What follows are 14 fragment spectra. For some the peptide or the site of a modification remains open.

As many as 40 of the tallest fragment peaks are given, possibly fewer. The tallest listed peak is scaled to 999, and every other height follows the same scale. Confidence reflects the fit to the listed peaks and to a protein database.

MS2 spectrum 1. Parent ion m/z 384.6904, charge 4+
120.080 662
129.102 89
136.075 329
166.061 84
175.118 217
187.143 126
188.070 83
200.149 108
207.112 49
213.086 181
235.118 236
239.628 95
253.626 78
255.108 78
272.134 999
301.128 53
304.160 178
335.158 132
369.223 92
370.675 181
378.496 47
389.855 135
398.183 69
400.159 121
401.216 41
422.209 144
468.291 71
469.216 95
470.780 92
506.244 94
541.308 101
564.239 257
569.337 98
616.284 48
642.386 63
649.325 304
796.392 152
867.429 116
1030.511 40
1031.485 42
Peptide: RDPHYAFLS[Dehydrated]YER (80%)
Peak assignments: b2 272.134, F immonium 120.080, Y immonium 136.075, y5 649.325, internal PH 235.118, y1 175.118, internal DP 213.086, b6++ 370.675, y2 304.160, y6 796.392, y10+++ 422.209, y9+++ 389.855, b5++ 335.158, y7 867.429, internal PHYA 469.216, b4 506.244, b4++ 253.626, b2-NH3 255.108, internal PHY 398.183, internal HY 301.128, internal PHYAF 616.284, internal AFLS[Dehydrated] 401.216

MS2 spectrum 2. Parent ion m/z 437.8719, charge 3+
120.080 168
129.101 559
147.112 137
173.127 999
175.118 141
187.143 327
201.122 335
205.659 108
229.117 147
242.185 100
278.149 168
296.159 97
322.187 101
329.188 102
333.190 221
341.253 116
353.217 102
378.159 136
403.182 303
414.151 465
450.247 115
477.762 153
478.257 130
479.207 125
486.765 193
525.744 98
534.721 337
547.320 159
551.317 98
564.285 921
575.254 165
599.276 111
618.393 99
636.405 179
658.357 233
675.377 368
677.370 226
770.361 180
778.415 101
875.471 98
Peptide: NFNIGQDIQPK and a calcium ion in place of two protons (+37.947 Da), position not fixed by the fragments (30%)
Peak assignments: y1-H2O 129.101, y7-H2O++ 403.182, F immonium 120.080, y1 147.112, y10++ 599.276, y9++ 525.744

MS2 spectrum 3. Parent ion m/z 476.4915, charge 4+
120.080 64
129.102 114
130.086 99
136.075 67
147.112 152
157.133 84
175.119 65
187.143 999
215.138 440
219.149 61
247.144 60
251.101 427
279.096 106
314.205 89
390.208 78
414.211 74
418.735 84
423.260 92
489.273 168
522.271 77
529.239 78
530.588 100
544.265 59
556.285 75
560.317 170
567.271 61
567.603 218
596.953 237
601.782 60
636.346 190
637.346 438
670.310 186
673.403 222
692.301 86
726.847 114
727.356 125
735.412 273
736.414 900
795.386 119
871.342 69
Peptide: LAQHIHDRYPDFSFR as its M+1 isotope (99%)
Chemical formula: C87H124N26O23
Peak assignments: y14+++ 596.953, y10++ 670.310, y12++ 795.386, y11++ 726.847, y12+++ 530.588, a2 157.133, y4 556.285, Y immonium 136.075, y1 175.119, F immonium 120.080, y9++ 601.782, y8++ 544.265

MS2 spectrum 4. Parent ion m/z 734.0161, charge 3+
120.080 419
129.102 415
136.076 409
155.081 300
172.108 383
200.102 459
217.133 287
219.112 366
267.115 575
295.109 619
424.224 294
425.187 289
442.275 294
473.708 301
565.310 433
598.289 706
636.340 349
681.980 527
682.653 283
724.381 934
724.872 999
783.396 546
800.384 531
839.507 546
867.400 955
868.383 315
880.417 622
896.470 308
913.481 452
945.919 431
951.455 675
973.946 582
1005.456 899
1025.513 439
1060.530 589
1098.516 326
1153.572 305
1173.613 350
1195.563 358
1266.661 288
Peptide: VGPGGVSTGAAEPFADEAAAFTR, carrying a sodium ion in place of a proton (+21.982 Da) at an undetermined site (40%)
Peak assignments: y17++ 867.400, b12 1005.456, y11++ 598.289, y9 951.455, y8 880.417, y20++ 973.946, b10 783.396, y21+++ 681.980, internal GAA 200.102, y5 565.310, F immonium 120.080, a2 129.102, y11 1195.563, y6 636.340, y10 1098.516

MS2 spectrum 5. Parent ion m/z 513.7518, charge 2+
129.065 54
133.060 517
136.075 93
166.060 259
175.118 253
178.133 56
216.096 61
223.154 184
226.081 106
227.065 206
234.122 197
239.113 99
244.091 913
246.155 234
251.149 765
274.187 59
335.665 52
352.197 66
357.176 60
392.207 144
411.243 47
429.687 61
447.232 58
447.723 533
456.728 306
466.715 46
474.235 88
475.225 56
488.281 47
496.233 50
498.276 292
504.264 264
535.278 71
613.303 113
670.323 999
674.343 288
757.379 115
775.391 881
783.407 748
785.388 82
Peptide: DQLGDSHVR (99%)
Chemical formula: C41H67N15O16
Peak assignments: y6 670.323, b2 244.091, y7 783.407, y8-NH3++ 447.723, y4 498.276, y1 175.118, b2-NH3 227.065, y7++ 392.207, y5 613.303, b2-H2O 226.081, a2 216.096, b3 357.176, y2 274.187, y8-H2O++ 447.232, y6++ 335.665, y3 411.243

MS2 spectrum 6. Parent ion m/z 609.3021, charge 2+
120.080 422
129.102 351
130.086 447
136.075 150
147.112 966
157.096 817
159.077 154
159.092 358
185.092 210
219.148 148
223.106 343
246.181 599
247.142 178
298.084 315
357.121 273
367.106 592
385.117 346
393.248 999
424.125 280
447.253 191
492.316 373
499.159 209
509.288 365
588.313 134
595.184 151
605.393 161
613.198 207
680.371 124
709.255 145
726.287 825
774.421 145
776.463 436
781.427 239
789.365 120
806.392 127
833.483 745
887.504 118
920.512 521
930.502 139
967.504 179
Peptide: C[Pyro-carbamidomethyl]GPSGGNLVFVK (75%)
Peak assignments: y3 393.248, y1 147.112, b8 726.287, internal PS-CO 157.096, y8 833.483, y2 246.181, b4-H2O 367.106, y9 920.512, y1-NH3 130.086, y7 776.463, F immonium 120.080, y4 492.316, y10++ 509.288, y1-H2O 129.102, b4 385.117, b3 298.084, b5-H2O 424.125, a4 357.121, internal PS 185.092, b6 499.159, b7 613.198, internal VF 247.142, y5 605.393, b7-H2O 595.184, internal VF-CO 219.148, b8-NH3 709.255

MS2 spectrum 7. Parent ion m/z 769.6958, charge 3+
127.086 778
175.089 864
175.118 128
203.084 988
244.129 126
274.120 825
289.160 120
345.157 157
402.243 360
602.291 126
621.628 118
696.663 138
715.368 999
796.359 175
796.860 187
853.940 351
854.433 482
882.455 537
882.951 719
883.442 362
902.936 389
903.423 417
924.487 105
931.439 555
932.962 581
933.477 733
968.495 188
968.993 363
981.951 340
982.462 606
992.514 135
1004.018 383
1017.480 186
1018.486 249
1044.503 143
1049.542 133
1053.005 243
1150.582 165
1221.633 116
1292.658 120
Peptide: AMAATGPVQEEGRIT[Phospho]PTDINR (85%)
Chemical formula: C92H156N29O36PS
Peak assignments: y6 715.368, b2 203.084, a2 175.089, b3 274.120, y16-H3PO4++ 13C 882.951, y16++ 931.439, y16-H3PO4++ 882.455, y15++ 902.936, y19-H3PO4++ 1004.018, y18-H3PO4++ 13C 968.993, y3 402.243, y15-H3PO4++ 853.940, y19++ 1053.005, y18-H3PO4++ 968.495, b15++ 796.860, y18++ 1017.480, y13-NH3++ 796.359, b4 345.157, y1 175.118, internal AAT 244.129, y2 289.160

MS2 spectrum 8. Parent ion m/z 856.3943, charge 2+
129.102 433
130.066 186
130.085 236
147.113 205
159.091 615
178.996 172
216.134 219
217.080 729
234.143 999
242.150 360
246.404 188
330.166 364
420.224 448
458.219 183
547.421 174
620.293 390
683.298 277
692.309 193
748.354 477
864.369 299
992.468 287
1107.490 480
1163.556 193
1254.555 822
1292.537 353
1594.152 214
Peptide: SELQFDKEDAEWSK (99%)
Chemical formula: C75H110N18O28
Peak assignments: y2 234.143, y10 1254.555, b2 217.080, W immonium 159.091, y9 1107.490, y12++ 748.354, y3 420.224, y1-H2O 129.102, y5 620.293, b3 330.166, internal LQ 242.150, y7 864.369, y8 992.468, y11-NH3++ 683.298, y1-NH3 130.085, y2-H2O 216.134, y1 147.113, b4 458.219

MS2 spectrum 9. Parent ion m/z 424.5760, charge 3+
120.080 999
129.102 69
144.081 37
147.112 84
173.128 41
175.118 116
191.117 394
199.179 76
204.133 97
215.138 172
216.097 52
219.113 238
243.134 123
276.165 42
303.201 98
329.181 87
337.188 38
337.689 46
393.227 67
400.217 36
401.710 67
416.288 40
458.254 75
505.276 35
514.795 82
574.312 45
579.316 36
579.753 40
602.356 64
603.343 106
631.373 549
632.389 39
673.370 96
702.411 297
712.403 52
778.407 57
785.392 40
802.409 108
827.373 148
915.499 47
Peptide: LELLENQQKR as its M+1 isotope (99%)
Chemical formula: C54H95N17O18
Peak assignments: a2 215.138, b2 243.134, y1 175.118, y6 802.409, y5 673.370, y8++ 514.795, y7++ 458.254, y6++ 401.710, y7 915.499, y5++ 13C 337.689, y6-NH3 785.392, y5++ 337.188, y9++ 579.316

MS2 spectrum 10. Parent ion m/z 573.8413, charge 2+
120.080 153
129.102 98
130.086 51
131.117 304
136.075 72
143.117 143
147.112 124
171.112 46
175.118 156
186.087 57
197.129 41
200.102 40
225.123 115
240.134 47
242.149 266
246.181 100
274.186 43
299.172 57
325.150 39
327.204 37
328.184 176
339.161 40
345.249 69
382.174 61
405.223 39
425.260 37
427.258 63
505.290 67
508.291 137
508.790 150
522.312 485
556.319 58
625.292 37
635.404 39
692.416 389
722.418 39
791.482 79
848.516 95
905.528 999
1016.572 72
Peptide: LQGGVGIPHIR (99%)
Chemical formula: C51H87N17O13
Peak assignments: y9 905.528, y4 522.312, y6 692.416, b2 242.149, y1 175.118, internal GI-CO 143.117, b2-NH3 225.123, y8 848.516, y7 791.482, y4-NH3 505.290, b3 299.172, internal QG 186.087, internal GI 171.112, b4-NH3 339.161, internal GIPH 405.223, b8 722.418, y3 425.260, internal GVGI 327.204

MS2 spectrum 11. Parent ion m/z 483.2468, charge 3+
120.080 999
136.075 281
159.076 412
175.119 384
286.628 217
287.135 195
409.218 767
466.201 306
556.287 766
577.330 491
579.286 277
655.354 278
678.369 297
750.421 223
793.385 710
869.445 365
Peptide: VN[Deamidated]NHLVDVFYAR (50%); alternatively VNN[Deamidated]HLVDVFYAR (45%)
Peak assignments (top candidate): F immonium 120.080, y3 409.218, y4 556.287, b7 793.385, y1 175.119, y7 869.445, b4 466.201, Y immonium 136.075, y5 655.354, b5 579.286

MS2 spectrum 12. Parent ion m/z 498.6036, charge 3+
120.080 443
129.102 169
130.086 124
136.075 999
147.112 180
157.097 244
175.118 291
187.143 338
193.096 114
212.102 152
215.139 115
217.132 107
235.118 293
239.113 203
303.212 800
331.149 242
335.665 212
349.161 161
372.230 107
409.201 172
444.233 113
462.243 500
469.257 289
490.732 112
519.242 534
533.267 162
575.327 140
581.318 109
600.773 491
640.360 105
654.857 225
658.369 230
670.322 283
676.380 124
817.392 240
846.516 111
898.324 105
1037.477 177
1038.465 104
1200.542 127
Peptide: SPFEWYARPIVK as its M+1 isotope (80%)
Peak assignments: Y immonium 136.075, b8++ 519.242, F immonium 120.080, y11+++ 469.257, a2 157.097, y10++ 654.857, y1 147.112, b8 1037.477, y1-H2O 129.102, y1-NH3 130.086, y7 846.516, y9++ 581.318

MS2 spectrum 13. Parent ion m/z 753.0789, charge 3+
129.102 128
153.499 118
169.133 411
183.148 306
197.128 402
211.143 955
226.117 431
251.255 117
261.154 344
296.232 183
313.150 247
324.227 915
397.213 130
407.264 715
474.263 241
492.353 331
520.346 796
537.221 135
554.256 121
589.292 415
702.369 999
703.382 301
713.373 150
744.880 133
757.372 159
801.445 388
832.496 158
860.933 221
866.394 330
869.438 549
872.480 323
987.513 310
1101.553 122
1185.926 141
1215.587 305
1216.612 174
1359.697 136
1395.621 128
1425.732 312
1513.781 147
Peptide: PVPLIPQSPLNNDAVIDNVNK (99%)
Chemical formula: C100H165N27O32
Peak assignments: y6 702.369, internal PL 211.143, internal PLI 324.227, b5 520.346, b4 407.264, y16++ 869.438, internal PQ 226.117, y5 589.292, a2 169.133, b2 197.128, y7 801.445, y2 261.154, a5 492.353, y8 872.480, y13 1425.732, y9 987.513, internal PL-CO 183.148, y11 1215.587, internal PQS 313.150, y4 474.263, y16-NH3++ 860.933, b8 832.496, y13++ 713.373, y1-H2O 129.102, y10 1101.553, internal PLNND 554.256

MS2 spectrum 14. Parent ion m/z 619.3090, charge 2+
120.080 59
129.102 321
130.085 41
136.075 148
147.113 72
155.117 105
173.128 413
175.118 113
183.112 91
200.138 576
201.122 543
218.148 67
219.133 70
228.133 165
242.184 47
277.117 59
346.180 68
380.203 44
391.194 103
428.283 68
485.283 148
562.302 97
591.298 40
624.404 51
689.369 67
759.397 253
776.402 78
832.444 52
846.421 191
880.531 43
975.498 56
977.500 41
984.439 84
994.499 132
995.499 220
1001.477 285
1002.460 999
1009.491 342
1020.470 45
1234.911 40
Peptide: NIYSPATVSER as its M+1 isotope (75%); alternatively N[Deamidated]IYSPATVSER (15%)
Peak assignments (top candidate): a2 200.138, y9 1009.491, y7 759.397, b8 846.421, b2 228.133, Y immonium 136.075, y1 175.118, b3 391.194, y7++ 380.203, y5 591.298

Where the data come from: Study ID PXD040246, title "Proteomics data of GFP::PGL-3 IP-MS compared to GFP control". Species sampled: Caenorhabditis elegans. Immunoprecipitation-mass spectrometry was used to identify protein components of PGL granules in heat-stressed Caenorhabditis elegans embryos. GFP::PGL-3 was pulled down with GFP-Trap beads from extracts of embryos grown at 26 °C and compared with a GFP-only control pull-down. The sample: material: embryos; treatment: heat stress (26 °C); extract: GFP-Trap immunoprecipitation. Protease: trypsin. Mass spectrometer Orbitrap Exploris 480, fragmentation HCD.